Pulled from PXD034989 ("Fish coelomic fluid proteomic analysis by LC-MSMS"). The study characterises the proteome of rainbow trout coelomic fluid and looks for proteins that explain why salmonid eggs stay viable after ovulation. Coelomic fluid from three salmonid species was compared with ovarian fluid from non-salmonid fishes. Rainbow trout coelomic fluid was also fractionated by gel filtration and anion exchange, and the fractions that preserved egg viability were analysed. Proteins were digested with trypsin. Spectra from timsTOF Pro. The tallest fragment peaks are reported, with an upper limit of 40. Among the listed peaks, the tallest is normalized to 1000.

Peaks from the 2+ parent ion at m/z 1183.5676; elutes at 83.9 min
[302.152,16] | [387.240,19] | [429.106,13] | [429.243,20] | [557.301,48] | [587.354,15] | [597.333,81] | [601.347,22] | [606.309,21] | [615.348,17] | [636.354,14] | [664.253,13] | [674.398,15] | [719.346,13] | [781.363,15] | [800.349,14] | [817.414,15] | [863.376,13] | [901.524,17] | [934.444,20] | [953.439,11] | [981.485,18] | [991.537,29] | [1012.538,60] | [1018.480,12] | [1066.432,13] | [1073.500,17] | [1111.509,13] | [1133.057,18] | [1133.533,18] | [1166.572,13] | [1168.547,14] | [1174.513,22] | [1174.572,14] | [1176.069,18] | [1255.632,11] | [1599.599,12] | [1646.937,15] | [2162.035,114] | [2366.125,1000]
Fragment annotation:
302.152  b3
429.243  y4
557.301  y5
587.354  a6
597.333  b6-H2O
615.348  b6
817.414  b8
1012.538  y10
1111.509  b10
1168.547  b11
1174.572  p-H2O^2
1255.632  y13
2162.035  y21
2366.125  p
Proposed sequence: GFPLTVSDYMGDAGDALVQGQPK
Certainty: strong, 90%
Could also be: nothing close
Formula: C104H160N26O35S; Monoisotopic mass: 2365.1260 Da; Precursor mass error: -2.3 ppm; Share of listed intensity explained: 77%; Cleavages seen: 9 of 22; Precursor neutral mass: 2365.121 Da